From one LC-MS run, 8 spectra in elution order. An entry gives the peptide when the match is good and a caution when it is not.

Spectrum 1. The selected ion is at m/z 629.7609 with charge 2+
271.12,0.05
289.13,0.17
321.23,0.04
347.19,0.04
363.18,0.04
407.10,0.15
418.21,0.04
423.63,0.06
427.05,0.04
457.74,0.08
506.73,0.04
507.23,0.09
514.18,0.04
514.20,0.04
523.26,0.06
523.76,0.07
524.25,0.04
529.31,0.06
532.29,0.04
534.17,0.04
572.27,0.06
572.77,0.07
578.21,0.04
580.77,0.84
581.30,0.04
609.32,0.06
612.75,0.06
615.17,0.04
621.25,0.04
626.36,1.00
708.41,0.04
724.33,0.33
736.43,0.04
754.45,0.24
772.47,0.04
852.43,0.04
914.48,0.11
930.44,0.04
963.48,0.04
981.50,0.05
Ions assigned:
  289.13 C[+57.0215]K internal
  407.10 b3
  457.74 y8-H3PO4++
  506.73 y8++
  514.20 y4
  523.26 y9-H3PO4++
  523.76 y9-H3PO4++ isotope
  529.31 y5-H3PO4
  580.77 precursor-H3PO4++
  621.25 precursor-NH3++
  626.36 y6-H3PO4
  724.33 y6
  754.45 y7-H3PO4
  914.48 y8-H3PO4
Shortlist:
1. DMC[+57.0215]KPLS[+79.9663]ATR, probability 0.85
2. DMC[+57.0215]KPLSAT[+79.9663]R, probability 0.10
These differ only in where the modification sits.
Precursor mass error: -13.9 ppm

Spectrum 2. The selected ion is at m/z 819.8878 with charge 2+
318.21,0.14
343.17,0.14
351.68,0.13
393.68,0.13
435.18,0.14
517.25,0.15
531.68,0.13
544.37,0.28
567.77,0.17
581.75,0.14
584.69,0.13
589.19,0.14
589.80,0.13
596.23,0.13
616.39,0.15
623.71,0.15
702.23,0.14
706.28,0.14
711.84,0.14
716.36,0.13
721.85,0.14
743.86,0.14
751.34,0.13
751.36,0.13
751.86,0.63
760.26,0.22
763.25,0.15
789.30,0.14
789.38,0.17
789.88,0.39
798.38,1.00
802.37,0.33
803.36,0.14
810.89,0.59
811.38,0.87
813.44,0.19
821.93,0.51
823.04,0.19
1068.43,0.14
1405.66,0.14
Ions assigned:
  544.37 y4
  596.23 b10-NH3++
  751.36 y12++
  810.89 precursor-H2O++
  811.38 precursor-NH3++
Shortlist:
1. HPESWNNDDILKK[+43.0058], probability 0.30
2. HPESWNNDDILK[+43.0058]K, probability 0.05
3. none of these, probability 0.65
These differ only in where the modification sits.

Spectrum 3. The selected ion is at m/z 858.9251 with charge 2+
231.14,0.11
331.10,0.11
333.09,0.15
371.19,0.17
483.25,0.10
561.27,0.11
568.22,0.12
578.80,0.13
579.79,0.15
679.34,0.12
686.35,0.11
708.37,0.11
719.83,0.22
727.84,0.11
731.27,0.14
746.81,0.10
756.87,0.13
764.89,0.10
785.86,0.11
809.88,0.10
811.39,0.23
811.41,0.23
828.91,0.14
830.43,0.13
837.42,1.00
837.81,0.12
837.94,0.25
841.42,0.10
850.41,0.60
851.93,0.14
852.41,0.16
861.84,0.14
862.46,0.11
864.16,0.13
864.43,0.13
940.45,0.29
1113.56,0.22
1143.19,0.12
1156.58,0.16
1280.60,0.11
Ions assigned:
  331.10 b3-H2O
  561.27 b5
  578.80 y10++
  764.89 y13++
  811.41 b7
  850.41 precursor-NH3++
  940.45 b8
  1156.58 y10
  1280.60 b12-H2O
Shortlist:
1. STC[+57.0215]LVHIEGDSVK[+43.0058]TK, probability 0.25
2. STC[+57.0215]LVHIEGDSVKTK[+43.0058], probability 0.15
3. none of these, probability 0.60
These differ only in where the modification sits.

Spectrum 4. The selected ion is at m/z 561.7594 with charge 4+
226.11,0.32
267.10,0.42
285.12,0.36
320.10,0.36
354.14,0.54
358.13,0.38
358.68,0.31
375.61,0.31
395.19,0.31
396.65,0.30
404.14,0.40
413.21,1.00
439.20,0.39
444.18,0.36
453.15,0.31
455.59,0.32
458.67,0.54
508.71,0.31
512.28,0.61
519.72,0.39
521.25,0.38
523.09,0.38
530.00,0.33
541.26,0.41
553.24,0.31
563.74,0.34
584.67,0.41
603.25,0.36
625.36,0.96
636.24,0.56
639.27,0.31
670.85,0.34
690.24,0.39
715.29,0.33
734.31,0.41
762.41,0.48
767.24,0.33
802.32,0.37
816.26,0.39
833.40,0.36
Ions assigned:
  267.10 b2
  354.14 b3
  395.19 y3-H2O
  413.21 y3
  444.18 b8-H2O++
  512.28 y4
  553.24 b10-H2O++
  625.36 y5
  639.27 b6
  762.41 y6
Shortlist:
1. EHSLDGEHFAMEVHIVHEK, probability 0.90
Precursor mass error: -15.3 ppm

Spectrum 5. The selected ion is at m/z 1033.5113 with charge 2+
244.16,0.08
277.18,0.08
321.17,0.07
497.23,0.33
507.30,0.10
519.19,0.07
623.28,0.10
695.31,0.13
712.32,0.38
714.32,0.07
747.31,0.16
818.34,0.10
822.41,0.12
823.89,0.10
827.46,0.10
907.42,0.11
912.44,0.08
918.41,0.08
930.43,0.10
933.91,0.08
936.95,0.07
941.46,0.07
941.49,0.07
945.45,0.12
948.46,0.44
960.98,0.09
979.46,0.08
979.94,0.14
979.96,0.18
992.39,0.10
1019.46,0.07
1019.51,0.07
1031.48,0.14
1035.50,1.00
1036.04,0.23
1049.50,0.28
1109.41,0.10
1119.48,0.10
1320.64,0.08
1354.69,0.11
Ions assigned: none
Shortlist: no confident match

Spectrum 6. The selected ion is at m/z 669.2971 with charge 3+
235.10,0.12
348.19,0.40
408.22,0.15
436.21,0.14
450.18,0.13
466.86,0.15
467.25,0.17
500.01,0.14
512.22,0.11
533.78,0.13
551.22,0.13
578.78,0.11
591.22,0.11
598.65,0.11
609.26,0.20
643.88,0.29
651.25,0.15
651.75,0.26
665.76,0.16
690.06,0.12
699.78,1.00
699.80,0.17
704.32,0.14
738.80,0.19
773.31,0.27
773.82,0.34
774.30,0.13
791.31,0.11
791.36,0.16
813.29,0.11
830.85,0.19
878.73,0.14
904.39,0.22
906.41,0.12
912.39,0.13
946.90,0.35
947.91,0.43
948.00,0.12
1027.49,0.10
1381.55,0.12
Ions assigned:
  348.19 b3
  408.22 FIF internal
  551.22 y4
  651.25 y11++
  699.78 y12++
  773.31 y13++
  773.82 y13++ isotope
  946.90 y16++
Shortlist:
1. ISFIFPN[+0.9840]GDKYDGDC[+57.0215]TR, probability 0.75
2. none of these, probability 0.25

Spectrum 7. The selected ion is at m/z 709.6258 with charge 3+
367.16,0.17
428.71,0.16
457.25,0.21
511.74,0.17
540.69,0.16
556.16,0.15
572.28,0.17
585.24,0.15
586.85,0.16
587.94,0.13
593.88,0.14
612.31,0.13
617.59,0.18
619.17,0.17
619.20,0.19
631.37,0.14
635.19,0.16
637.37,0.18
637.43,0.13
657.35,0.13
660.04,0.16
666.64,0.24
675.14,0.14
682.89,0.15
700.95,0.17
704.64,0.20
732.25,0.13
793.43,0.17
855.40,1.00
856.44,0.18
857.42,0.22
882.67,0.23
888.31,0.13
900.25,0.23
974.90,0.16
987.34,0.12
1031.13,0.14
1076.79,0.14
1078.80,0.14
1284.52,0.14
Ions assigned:
  457.25 y4
  572.28 y5
  855.40 y7
Shortlist:
1. MC[+57.0215]GSDSEMFNIPWDNPAR, probability 0.60
2. none of these, probability 0.40

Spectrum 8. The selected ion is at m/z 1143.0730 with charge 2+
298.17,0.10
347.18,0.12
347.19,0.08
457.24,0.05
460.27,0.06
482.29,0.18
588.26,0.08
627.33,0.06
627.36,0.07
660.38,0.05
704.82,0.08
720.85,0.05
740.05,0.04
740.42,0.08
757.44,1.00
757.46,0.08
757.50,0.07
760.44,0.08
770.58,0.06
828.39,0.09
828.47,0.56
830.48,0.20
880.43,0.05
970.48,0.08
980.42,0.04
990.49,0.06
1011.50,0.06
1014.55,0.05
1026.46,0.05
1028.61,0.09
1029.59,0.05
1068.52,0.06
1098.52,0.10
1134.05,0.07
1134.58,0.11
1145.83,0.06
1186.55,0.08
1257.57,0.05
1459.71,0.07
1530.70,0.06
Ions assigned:
  298.17 PSI internal
  347.19 y3
  460.27 y4
  740.42 y7-NH3
  757.44 y7
  828.47 y8
  1028.61 y10
  1134.58 precursor-NH3++
  1257.57 b12
Shortlist:
1. LNVEPDGTGLTC[+57.0215]SLAPSIISQL, probability 0.60
2. none of these, probability 0.40

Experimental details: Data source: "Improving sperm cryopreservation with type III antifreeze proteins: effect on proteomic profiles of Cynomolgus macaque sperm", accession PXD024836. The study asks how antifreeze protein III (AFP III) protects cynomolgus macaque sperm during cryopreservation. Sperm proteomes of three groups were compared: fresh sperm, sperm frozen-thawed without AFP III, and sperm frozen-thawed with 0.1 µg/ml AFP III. Sample details: organism: Macaca fascicularis; material: sperm. Digestion protease: trypsin. Run on timsTOF Pro.